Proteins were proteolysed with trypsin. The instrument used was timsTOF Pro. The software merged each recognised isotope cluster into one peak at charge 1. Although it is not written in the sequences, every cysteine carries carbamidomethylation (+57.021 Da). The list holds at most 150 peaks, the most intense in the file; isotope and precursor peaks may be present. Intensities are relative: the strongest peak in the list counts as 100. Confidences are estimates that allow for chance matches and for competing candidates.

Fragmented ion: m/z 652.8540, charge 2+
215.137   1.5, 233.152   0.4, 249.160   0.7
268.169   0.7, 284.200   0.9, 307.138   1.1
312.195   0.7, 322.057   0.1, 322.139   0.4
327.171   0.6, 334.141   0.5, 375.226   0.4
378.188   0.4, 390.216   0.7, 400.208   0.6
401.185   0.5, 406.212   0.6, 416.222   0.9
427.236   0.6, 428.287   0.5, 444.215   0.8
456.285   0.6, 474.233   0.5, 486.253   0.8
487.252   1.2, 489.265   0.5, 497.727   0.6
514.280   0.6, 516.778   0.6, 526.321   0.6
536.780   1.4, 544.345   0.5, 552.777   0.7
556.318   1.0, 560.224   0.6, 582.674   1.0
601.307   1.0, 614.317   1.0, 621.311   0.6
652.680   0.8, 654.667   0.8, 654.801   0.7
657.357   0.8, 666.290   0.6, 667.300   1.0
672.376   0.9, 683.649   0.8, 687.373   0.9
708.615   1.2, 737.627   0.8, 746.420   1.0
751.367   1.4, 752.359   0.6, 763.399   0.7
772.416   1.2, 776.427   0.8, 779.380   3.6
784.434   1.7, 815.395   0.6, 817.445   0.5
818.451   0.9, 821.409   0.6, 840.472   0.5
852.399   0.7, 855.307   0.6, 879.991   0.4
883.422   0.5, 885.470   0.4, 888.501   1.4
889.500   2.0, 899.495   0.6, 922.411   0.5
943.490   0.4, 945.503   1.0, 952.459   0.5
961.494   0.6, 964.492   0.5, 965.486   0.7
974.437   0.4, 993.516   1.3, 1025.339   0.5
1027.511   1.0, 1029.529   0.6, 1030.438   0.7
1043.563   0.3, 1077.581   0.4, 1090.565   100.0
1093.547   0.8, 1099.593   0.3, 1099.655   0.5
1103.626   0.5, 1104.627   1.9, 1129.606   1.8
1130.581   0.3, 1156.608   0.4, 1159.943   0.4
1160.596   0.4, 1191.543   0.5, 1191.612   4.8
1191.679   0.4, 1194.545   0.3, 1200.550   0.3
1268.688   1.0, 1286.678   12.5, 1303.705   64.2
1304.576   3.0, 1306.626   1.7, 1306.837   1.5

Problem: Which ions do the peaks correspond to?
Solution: 215.14 b2, 284.20 a3, 307.14 y2, 312.20 b3, 406.21 y3, 526.32 b4, 536.78 y8-H2O++, 556.32 internal-PK[hydroxyisobutyryl]LM, 666.29 y5, 779.38 y6, 784.43 internal-PK[hydroxyisobutyryl]LMEV, 899.50 b7, 993.52 y7, 1090.57 y8, 1191.61 y9

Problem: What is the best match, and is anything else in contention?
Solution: LTPK[hydroxyisobutyryl]LMEVCK, probable

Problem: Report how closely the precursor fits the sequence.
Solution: theoretical_mz=652.8513; error=+4.2 ppm.

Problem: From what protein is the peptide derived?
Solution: Eukaryotic translation initiation factor 3 subunit H (Eif3h, Q91WK2), residues 169 to 178.

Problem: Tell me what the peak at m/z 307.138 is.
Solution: m/z 307.138 represents y2, namely the last 2 residues (CK), charge 1+.

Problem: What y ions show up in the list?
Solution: y2, y3, y5, y6, y7, y8 and y9.